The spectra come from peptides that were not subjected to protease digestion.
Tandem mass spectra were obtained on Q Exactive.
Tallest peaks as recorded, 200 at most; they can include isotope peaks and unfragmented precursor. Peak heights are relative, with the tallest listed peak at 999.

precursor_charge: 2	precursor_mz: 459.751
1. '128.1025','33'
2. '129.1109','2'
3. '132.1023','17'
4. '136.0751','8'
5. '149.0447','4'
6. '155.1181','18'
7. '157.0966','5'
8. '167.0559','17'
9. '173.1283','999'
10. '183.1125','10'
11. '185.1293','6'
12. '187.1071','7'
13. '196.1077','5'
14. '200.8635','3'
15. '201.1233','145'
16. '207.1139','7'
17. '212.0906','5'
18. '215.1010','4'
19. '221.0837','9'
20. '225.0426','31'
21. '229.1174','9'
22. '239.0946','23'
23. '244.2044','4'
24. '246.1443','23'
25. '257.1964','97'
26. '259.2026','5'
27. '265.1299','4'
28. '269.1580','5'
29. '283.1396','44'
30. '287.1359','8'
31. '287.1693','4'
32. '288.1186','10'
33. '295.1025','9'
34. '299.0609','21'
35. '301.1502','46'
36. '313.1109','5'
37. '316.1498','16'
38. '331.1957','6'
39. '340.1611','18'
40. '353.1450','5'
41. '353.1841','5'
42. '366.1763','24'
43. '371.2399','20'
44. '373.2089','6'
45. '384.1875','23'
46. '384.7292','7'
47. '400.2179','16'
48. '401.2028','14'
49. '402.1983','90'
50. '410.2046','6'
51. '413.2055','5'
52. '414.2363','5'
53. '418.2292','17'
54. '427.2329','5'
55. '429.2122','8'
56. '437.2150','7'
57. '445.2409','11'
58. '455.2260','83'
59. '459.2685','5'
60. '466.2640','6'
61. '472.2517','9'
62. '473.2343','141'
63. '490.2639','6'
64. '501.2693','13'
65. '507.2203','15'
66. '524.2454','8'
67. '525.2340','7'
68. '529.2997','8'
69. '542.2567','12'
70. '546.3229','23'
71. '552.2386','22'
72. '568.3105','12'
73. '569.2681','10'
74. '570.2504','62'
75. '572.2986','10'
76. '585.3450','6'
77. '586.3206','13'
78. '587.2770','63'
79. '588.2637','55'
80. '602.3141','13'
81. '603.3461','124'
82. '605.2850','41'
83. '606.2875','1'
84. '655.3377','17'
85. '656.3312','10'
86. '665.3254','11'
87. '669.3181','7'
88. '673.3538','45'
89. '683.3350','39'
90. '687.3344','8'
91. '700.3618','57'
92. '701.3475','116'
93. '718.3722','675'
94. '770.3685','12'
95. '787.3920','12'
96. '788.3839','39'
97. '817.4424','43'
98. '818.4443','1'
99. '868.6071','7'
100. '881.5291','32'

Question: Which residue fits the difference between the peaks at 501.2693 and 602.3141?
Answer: That is a gap of 101.0448, so it matches threonine (T) (residue mass 101.0477).

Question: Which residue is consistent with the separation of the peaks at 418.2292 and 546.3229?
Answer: Difference 128.0937, in line with lysine (K) (residue mass 128.0950).

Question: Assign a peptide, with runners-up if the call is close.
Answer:
1. TVDGKTANL, 99%

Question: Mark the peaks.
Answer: 173.1283 a2, 718.3722 y7, 201.1233 b2, 603.3461 y6, 701.3475 y7-NH3, 402.1983 internal-DGKT, 700.3618 y7-H2O, 301.1502 internal-DGK, 673.3538 b7, 817.4424 y8, 546.3229 y5, 246.1443 y2, 418.2292 y4, 132.1023 y1, 655.3377 b7-H2O, 316.1498 b3, 400.2179 y4-H2O, 401.2028 y4-NH3, 586.3206 y6-NH3, 501.2693 b5, 602.3141 b6, 770.3685 b8-NH3, 787.3920 b8, 183.1125 b2-H2O, 656.3312 b7-NH3, 229.1174 y2-NH3, 529.2997 y5-NH3, 287.1359 internal-TAN, 187.1071 internal-VD-CO, 287.1693 internal-GKT, 215.1010 internal-VD, 818.4443 y8 13C